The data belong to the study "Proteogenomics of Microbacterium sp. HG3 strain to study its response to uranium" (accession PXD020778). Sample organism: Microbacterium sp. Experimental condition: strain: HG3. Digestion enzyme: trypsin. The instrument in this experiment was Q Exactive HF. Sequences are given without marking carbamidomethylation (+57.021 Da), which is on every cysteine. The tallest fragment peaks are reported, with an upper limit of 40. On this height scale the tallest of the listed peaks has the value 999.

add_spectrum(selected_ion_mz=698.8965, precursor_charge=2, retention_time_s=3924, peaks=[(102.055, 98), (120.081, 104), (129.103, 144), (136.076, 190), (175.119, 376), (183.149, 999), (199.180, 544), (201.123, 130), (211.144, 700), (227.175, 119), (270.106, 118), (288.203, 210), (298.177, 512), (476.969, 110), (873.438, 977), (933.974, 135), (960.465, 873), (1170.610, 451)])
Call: LIPLSPAGLGSTDR (good, 90%)
Mods: none
Theoretical neutral mass: 1395.7722 Da
Precursor error: +4.5 ppm
Neutral mass: 1395.778 Da
Residues whose order the peaks leave open: P3-L4, P6-D13
Matched peaks: y1 at 175.119 | int IP-28 at 183.149 | a2 at 199.180 | int LS at 201.123 | int IP at 211.144 | b2 at 227.175 | int PLS at 298.177 | y9 at 873.438 | y10 at 960.465 | y12 at 1170.610